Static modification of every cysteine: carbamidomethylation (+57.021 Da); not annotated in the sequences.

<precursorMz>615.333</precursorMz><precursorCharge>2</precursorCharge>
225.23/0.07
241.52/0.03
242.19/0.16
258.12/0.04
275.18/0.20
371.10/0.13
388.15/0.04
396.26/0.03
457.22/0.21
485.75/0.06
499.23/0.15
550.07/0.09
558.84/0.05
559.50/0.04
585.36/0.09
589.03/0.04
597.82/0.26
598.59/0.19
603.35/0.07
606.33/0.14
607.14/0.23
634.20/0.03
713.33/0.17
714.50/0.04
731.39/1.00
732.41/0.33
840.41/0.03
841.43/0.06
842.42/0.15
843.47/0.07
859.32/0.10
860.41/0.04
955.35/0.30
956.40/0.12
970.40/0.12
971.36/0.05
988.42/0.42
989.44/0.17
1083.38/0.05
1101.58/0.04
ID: LQEQPPFDKK - 99%
PTMs: none
Chemical formula: C56H88N14O17
Theoretical neutral mass: 1228.6452 Da
Share of listed intensity explained: 74%
Cleavages seen: 8 of 9
Protein match: Translationally-controlled tumor protein homolog (TCTP, P35681)
Interpreted peaks:
275.18	y(2)
634.20	y(5)
731.39	y(6)
859.32	y(7)
988.42	y(8)
558.84	y(9)(2+)
242.19	b(2)
371.10	b(3)
499.23	b(4)
840.41	b(7)
955.35	b(8)
1083.38	b(9)
258.12	y(2)-NH3
713.33	y(6)-H2O
841.43	y(7)-H2O
842.42	y(7)-NH3
970.40	y(8)-H2O
485.75	y(8)-H2O(2+)
606.33	precursor-H2O(2+)
714.50	y(6)-H2O 13C
732.41	y(6) 13C
843.47	y(7)-NH3 13C
860.41	y(7) 13C
956.40	b(8) 13C
989.44	y(8) 13C

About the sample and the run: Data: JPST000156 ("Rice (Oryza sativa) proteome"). Taxon: Oryza sativa. Conditions of this sample: material: undifferentiated cultured cells; extract: tryptic digest; fraction: IEF fraction 4. The proteins were cleaved with trypsin. The peptides were measured on LTQ Orbitrap. Expect fragment mass errors of up to 0.5 m/z.